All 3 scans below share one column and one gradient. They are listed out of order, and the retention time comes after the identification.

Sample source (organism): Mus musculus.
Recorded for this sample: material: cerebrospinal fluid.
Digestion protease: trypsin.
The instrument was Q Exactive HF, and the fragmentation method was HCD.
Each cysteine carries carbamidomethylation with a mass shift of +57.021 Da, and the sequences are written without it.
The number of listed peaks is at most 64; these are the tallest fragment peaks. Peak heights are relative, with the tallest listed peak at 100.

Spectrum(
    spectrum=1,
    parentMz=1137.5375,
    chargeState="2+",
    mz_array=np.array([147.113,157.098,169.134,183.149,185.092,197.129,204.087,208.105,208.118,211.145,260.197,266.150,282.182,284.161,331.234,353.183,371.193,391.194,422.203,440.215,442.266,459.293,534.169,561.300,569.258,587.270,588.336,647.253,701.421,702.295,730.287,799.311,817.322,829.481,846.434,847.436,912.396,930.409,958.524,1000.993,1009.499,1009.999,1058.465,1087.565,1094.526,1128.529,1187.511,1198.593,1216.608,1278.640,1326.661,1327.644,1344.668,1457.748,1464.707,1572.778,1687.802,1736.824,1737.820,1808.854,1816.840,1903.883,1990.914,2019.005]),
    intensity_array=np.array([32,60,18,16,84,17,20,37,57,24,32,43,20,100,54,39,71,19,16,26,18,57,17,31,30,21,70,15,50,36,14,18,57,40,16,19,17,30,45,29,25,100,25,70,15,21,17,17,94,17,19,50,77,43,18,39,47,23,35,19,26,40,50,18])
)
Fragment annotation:
* 147.113 = y1 +K
* 260.197 = y2 +I
* 331.234 = y3 +A
* 459.293 = y4 +Q
* 588.336 = y5 +E
* 701.421 = y6 +L
* 829.481 = y7 +Q
* 958.524 = y8 +E
* 1087.565 = y9 +E
* 1216.608 = y10 +E
* 1344.668 = y11 +Q
* 1457.748 = y12 +L
* 1572.778 = y13 +D
* 1687.802 = y14 +D
* 1816.840 = y15 +E
* 1903.883 = y16 +S
* 1990.914 = y17 +S
* 185.092 = b2 +SP
* 284.161 = b3 +V
* 371.193 = b4 +S
* 587.270 = b6 +SE
* 702.295 = b7 +D
* 817.322 = b8 +D
* 930.409 = b9 +L
* 1058.465 = b10 +Q
* 1187.511 = b11 +E
* 442.266 = y4-17
* 1198.593 = y10-18
* 1326.661 = y11-18
* 1327.644 = y11-17
* 266.150 = b3-18
* 353.183 = b4-18
* 440.215 = b5-18
* 569.258 = b6-18
* 799.311 = b8-18
* 912.396 = b9-18
* 157.098 = a2
* 1128.529 = parent-18^2
* 169.134 = internal PV-28
* 197.129 = internal PV
Top candidate: SPVSSEDDLQEEEQLEQAIK
Confidence in the match: high
Recorded at 79.2 min

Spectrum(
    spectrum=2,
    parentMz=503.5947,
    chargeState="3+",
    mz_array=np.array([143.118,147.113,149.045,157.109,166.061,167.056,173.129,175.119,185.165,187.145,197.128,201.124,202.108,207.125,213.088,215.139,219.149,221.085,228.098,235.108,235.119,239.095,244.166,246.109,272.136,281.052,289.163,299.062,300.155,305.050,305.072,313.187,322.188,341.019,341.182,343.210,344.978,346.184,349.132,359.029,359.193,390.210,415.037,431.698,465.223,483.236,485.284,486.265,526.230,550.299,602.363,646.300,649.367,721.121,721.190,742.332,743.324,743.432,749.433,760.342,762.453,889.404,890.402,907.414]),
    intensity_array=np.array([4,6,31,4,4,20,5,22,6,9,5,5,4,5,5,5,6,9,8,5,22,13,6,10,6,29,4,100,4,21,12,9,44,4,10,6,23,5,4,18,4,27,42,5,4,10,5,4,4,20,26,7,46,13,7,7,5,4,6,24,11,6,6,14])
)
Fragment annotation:
* 175.119 = y1 +R
* 289.163 = y2 +N
* 390.210 = y3 +T
* 602.363 = y5 +VL
* 749.433 = y6 +F
* 235.119 = b2 +PH
* 483.236 = b4 +TF
* 646.300 = b5 +Y
* 760.342 = b6 +N
* 907.414 = b7 +F
* 157.109 = y1-18
* 272.136 = y2-17
* 485.284 = y4-18
* 486.265 = y4-17
* 465.223 = b4-18
* 742.332 = b6-18
* 889.404 = b7-18
* 207.125 = a2
* 526.230 = internal TFYN
* 890.402 = b7-18+i
Top candidate: PHTFYNFVLTNR
Confidence in the match: high
Recorded at 75.3 min

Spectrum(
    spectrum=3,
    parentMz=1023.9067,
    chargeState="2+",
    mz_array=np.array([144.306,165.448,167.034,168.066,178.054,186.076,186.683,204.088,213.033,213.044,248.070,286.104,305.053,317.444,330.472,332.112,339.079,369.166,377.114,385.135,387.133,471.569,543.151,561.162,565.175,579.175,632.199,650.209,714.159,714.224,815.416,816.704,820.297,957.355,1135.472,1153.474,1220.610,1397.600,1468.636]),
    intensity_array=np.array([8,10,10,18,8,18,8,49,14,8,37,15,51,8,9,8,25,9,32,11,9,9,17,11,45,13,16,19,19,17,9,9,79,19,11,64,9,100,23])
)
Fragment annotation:
* 339.079 = y2 +CC
* 565.175 = y4 +PE
* 820.297 = y7 +PGT
* 957.355 = y8 +H
* 1153.474 = y10 +PV
* 1397.600 = y12 +PF
* 1468.636 = y13 +A
* 248.070 = b2 +SC
* 377.114 = b3 +E
* 579.175 = b5 +SD
* 650.209 = b6 +A
* 1135.472 = y10-18
* 561.162 = b5-18
* 632.199 = b6-18
* 387.133 = internal PEC
Top candidate: SCESDAPFPVHPGTPECC
Confidence in the match: high
Recorded at 63.4 min